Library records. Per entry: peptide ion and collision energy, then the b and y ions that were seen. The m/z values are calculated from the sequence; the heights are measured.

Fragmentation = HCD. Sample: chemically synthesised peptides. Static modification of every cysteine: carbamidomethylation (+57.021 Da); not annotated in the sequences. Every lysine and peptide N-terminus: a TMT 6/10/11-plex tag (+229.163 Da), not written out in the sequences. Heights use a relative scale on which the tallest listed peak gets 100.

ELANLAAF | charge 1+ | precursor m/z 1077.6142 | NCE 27
359.213: 17 b1;
472.297: 23 b2;
543.334: 31 b3;
657.377: 52 b4;
719.409: 1 y7;
770.461: 81 b5;
841.498: 100 b6;
912.535: 77 b7

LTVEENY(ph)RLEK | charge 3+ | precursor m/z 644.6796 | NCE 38
343.254: 64 b1;
376.276: 100 y1;
387.755: 8 y4^2;
444.302: 39 b2;
505.318: 55 y2;
509.270: 8 y5^2;
543.370: 38 b3;
566.292: 50 y6^2;
630.813: 20 y7^2;
657.818: 25 b8^2;
672.413: 56 b4;
695.334: 14 y8^2;
744.868: 16 y9^2;
778.882: 21 b10^2;
795.392: 53 y10^2;
801.456: 35 b5;
915.498: 14 b6

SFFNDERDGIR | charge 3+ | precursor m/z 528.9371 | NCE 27
175.119: 6 y1;
345.224: 6 y3;
373.201: 100 y6^2;
620.793: 12 b8^2;
705.846: 6 b10^2;
840.409: 29 b5

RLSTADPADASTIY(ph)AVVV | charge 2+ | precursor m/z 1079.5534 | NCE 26
217.155: 2 y2;
386.271: 1 b1;
499.355: 2 b2;
578.812: 4 b9^2;
614.330: 1 b10^2;
708.370: 4 b12^2;
758.472: 4 b5;
764.912: 16 b13^2;
873.499: 61 b6;
886.427: 17 b14^2;
921.945: 59 b15^2;
971.480: 100 b16^2;
1002.491: 3 y9;
1021.014: 63 b17^2;
1156.616: 11 b9;
1285.608: 8 y12;
1528.817: 1 b13

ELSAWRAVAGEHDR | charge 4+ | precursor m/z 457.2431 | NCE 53
175.119: 100 y1;
205.094: 1 y5^3;
214.106: 21 y3^2;
290.146: 49 y2;
307.138: 1 y5^2;
359.213: 91 b1;
427.205: 21 y3;
472.297: 33 b2;
486.777: 24 b6^2;
522.295: 4 b7^2;
556.247: 2 y4;
559.329: 37 b3;
571.830: 2 b8^2;
613.269: 5 y5;
630.366: 28 b4;
684.306: 5 y6;
816.445: 6 b5;
854.411: 1 y8

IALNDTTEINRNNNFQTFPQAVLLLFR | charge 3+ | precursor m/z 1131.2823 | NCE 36
175.119: 63 y1;
322.187: 14 y2;
343.254: 92 b1;
414.291: 75 b2;
435.271: 13 y3;
527.375: 42 b3;
528.832: 4 y9^2;
548.355: 9 y4;
602.366: 4 y10^2;
641.418: 17 b4;
661.440: 17 y5;
735.909: 14 b11^2;
756.445: 68 b5;
760.508: 12 y6;
792.931: 9 b12^2;
831.545: 15 y7;
849.952: 7 b13^2;
857.493: 16 b6;
906.974: 17 b14^2;
958.541: 14 b7;
980.508: 20 b15^2;
1044.537: 28 b16^2;
1056.656: 100 y9;
1087.583: 45 b8;
1095.061: 43 b17^2;
1096.590: 10 y18^2;
1153.132: 25 y19^2;
1168.595: 57 b18^2;
1200.667: 23 b9;
1203.725: 34 y10;
1217.653: 7 y20^2;
1268.177: 8 y21^2;
1281.151: 11 b20^2;
1304.772: 27 y11;
1314.710: 10 b10;
1316.669: 23 b21^2;
1318.701: 88 y22^2;
1366.204: 8 b22^2;
1376.214: 12 y23^2;
1432.831: 16 y12;
1433.236: 24 y24^2;
1489.778: 16 y25^2;
1525.296: 49 y26^2;
1579.900: 10 y13;
1609.364: 19 b26^2

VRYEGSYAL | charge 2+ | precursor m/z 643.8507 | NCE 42
132.102: 88 y1;
203.139: 57 y2;
329.239: 24 b1;
389.226: 45 b4^2;
417.737: 28 b5^2;
461.253: 100 b6^2;
485.340: 16 b2;
542.785: 61 b7^2;
578.303: 21 b8^2;
648.403: 3 b3;
777.446: 14 b4;
834.467: 13 b5;
921.499: 40 b6;
958.463: 4 y8;
1084.562: 15 b7;
1155.600: 3 b8

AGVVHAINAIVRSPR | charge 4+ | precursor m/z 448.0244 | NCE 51
175.119: 16 y1;
272.172: 9 y2;
301.207: 28 b1;
347.216: 11 b5^2;
358.229: 100 b2;
359.204: 5 y3;
382.734: 5 b6^2;
399.751: 1 y7^2;
456.772: 2 y8^2;
457.297: 76 b3;
513.314: 3 y9^2;
548.833: 3 y10^2;
556.366: 33 b4;
614.373: 2 y5;
693.424: 1 b5;
727.457: 1 y6;
798.494: 1 y7